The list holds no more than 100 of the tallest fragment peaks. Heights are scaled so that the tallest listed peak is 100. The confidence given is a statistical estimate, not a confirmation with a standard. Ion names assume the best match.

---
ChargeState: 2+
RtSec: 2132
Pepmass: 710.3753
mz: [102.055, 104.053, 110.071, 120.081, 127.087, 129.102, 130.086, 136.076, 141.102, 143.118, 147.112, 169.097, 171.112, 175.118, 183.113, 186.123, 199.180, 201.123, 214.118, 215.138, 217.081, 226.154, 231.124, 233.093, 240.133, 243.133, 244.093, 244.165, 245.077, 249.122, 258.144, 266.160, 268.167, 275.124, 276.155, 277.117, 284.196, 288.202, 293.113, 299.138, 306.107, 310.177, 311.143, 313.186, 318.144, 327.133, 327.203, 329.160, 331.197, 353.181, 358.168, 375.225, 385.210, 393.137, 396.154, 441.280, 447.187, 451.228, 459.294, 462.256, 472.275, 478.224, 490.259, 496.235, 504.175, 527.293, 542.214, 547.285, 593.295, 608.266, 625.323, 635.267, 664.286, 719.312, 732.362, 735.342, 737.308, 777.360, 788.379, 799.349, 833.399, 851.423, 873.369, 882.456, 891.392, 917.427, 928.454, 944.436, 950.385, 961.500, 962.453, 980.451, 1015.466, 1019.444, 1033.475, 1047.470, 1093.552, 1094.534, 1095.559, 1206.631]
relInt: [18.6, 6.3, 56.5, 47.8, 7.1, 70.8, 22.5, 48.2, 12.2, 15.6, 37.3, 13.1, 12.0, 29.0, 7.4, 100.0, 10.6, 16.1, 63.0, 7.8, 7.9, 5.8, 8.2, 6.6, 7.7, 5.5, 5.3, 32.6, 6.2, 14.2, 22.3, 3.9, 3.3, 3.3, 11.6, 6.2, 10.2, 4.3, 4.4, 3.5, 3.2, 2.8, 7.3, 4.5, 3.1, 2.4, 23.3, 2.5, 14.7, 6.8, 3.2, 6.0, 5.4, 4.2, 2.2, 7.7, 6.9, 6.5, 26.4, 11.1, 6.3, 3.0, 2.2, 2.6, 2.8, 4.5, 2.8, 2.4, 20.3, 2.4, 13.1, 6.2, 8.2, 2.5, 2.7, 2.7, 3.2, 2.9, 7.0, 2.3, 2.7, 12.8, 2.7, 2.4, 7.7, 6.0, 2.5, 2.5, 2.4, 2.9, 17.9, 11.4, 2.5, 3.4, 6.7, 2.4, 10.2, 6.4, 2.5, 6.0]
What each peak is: 147.112 (y1 +K) | 244.165 (y2 +P) | 331.197 (y3 +S) | 459.294 (y4 +K) | 851.423 (y7 +SSW[Dioxidation]) | 1093.552 (y9 +IE) | 547.285 (y9^2+) | 1206.631 (y10 +I) | 214.118 (b2 +NV) | 327.203 (b3 +I) | 129.102 (y1-H2O) | 130.086 (y1-NH3) | 226.154 (y2-H2O) | 313.186 (y3-H2O) | 441.280 (y4-H2O) | 962.453 (y8-H2O) | 310.177 (b3-NH3) | 944.436 (b8-NH3) | 186.123 (a2) | 393.137 (internal SSW[Dioxidation]) | 102.055 (immonium E)
Top candidate: NVIIESSW[Dioxidation]KSPK
Confidence: very likely
Next best: none
Modifications: dioxidation on W8
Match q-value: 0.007
Order taken from the database: N1-V2, I4-E5, S6-W8

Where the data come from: Sample origin: Schistosoma mansoni. Conditions of this sample: material: male posterior third (back end); time: adult, 45 days after mouse infection; sex: male. The peptides come from proteins digested with trypsin.